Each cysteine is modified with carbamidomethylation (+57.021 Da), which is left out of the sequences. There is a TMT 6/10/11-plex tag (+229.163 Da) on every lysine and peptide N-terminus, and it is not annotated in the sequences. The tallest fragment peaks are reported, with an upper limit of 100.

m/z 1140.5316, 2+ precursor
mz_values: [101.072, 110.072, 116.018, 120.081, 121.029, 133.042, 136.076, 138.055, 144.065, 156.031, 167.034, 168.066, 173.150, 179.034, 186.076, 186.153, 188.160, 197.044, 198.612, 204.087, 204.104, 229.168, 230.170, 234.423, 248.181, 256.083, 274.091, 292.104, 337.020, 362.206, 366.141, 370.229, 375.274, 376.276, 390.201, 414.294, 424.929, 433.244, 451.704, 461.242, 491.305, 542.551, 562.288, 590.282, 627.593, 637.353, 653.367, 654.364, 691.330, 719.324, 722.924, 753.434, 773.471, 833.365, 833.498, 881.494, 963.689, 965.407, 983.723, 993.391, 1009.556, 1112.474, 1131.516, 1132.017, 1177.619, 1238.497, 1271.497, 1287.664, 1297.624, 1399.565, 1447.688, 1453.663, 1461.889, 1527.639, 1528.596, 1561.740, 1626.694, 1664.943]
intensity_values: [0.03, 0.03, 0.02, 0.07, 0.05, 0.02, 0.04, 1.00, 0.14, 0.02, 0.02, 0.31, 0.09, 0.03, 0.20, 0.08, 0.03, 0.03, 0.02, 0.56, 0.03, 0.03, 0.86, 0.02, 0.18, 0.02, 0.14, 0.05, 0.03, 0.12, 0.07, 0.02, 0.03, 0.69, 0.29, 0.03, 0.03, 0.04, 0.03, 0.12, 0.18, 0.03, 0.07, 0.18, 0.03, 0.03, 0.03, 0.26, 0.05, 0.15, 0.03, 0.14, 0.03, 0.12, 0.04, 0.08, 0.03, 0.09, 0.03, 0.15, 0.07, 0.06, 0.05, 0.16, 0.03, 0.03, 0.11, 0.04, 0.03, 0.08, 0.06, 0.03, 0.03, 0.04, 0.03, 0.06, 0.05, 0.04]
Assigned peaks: [(101.07, "immonium Q"), (120.08, "immonium F"), (133.04, "immonium C(cam)"), (136.08, "immonium Y"), (230.17, "cleaved tag"), (362.21, "a1+"), (376.28, "y1+"), (390.20, "b1+"), (433.24, "a2+"), (461.24, "b2+"), (491.31, "y2+"), (562.29, "a3+"), (590.28, "b3+"), (654.36, "y3+"), (691.33, "a4+"), (719.32, "b4+"), (753.43, "y4+"), (833.37, "b5+"), (881.49, "y5+"), (965.41, "a6+"), (993.39, "b6+"), (1009.56, "y6+"), (1131.52, "precursor-H2O++"), (1132.02, "precursor-NH3++"), (1271.50, "b8+"), (1287.66, "y8+"), (1399.57, "b9+"), (1447.69, "y9+"), (1527.64, "b10+"), (1561.74, "y10+"), (1626.69, "b11+")]
Proposed sequence: CAEENCFMQQVYDK [99%]
Modifications: only the fixed ones
Precursor mass error: +2.6 ppm
Cleavages seen: 12 of 13
Measured neutral mass: 2279.049 Da

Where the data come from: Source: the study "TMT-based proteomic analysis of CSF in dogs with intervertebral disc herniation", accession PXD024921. Sample from Canis lupus familiaris. The sample: material: cerebrospinal fluid; multiplexed groups: intervertebral disc herniation and healthy control, with pooled internal standard. The peptides result from digestion with trypsin. The measurements were made on Q Exactive Plus.